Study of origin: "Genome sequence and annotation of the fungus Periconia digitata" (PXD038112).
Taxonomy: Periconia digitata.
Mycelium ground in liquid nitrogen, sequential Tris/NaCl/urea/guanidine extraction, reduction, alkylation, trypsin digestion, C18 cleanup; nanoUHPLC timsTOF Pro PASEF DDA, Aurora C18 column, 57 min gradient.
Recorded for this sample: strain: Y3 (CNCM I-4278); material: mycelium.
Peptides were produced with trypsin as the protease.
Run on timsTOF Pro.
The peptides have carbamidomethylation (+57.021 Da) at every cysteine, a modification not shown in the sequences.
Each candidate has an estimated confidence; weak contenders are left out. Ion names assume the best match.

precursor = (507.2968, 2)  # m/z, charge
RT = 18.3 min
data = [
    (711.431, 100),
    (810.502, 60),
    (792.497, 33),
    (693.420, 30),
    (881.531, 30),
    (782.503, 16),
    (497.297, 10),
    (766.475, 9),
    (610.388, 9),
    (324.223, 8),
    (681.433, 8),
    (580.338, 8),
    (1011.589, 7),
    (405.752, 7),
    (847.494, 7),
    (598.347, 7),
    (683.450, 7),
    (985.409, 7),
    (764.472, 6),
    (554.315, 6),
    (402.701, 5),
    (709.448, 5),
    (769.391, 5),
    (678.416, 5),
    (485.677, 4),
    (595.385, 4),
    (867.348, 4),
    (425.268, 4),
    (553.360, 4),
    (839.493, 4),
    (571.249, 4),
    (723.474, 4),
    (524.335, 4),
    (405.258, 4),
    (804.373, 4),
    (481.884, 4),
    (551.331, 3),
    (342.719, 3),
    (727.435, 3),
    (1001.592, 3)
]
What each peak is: y8 = 727.435, b5 = 497.297, b6 = 610.388, b7 = 711.431, b8 = 810.502, b8(2+) = 405.752, b9 = 881.531, b7-H2O = 693.420, b8-H2O = 792.497, a8 = 782.503, int. PIL = 324.223, int. PILT = 425.268, int. PILTV = 524.335
Interpretation: TGKPILTVAGG (secure, 99%)
Mods: none
Monoisotopic mass: 1012.5917 Da
Bonds covered: 6 of 10
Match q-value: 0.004
Protein: NAD-dependent epimerase/dehydratase domain-containing protein (PDIGIT_LOCUS12182, A0A9W4URJ1)
Cleavage: one end was not made by the enzyme